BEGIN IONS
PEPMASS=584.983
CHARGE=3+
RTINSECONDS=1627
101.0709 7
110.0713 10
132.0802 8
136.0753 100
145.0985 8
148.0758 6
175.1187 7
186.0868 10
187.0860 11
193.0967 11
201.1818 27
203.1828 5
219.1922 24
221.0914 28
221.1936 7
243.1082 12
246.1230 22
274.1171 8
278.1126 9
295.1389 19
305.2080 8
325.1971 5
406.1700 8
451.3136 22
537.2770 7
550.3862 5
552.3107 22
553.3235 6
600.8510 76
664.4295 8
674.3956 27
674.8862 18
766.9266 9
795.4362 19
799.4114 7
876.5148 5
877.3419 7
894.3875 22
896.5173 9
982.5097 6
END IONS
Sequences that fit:
1) YGGQFPARPDNVK[iTRAQ8plex] 0.99
Formula: C72[13C]7H121N22[15N]O22; Calculated mass: 1751.9262 Da; Explained intensity: 54%; Bond coverage: 9 of 12; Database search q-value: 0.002
Labelled peaks:
- imm(Q), 101.0709
- imm(Y), 136.0753
- int. GQ, 186.0868
- a2, 193.0967
- b2, 221.0914
- int. GGQ, 243.1082
- b3, 278.1126
- int. PAR, 325.1971
- b4, 406.1700
- y1, 451.3136
- int. PARPD, 537.2770
- y2, 550.3862
- y8++, 600.8510
- y3, 664.4295
- y11++, 766.9266
- y12++, 795.4362
- y5, 876.5148

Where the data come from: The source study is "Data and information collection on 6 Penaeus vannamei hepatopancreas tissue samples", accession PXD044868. The sample material stems from Penaeus vannamei. Recorded for this sample: material: hepatopancreas; treatment: white spot syndrome virus infection; time: 12 h post infection. The digestion used trypsin. Which instrument? Q Exactive HF.